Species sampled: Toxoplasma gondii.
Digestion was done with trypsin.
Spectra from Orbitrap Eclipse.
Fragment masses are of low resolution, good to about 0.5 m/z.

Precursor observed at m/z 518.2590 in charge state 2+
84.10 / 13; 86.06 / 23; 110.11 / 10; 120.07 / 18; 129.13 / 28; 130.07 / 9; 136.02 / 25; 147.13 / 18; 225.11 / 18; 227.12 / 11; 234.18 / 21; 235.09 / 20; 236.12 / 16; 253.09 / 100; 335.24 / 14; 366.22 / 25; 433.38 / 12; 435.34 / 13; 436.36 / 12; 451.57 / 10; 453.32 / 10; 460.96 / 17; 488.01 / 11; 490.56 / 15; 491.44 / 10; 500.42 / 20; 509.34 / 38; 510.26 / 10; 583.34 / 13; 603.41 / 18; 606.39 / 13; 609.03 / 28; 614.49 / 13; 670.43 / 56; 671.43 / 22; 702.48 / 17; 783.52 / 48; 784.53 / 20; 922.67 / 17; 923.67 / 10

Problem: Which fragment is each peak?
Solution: 147.13: y1 +K, 234.18: y2 +S, 335.24: y3 +T, 583.34: y5 +FT, 670.43: y6 +S, 783.52: y7 +I, 460.96: y8²⁺ +H, 253.09: b2 +DH, 366.22: b3 +I, 453.32: b4 +S, 227.12: b4²⁺, 129.13: y1-H2O, 225.11: a2, 509.34: precursor-H2O²⁺, 86.06: L/I immonium, 110.11: H immonium, 120.07: F immonium, 671.43: y6 13C, 784.53: y7 13C

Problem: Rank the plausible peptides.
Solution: DHISFTTSK, confident, 99%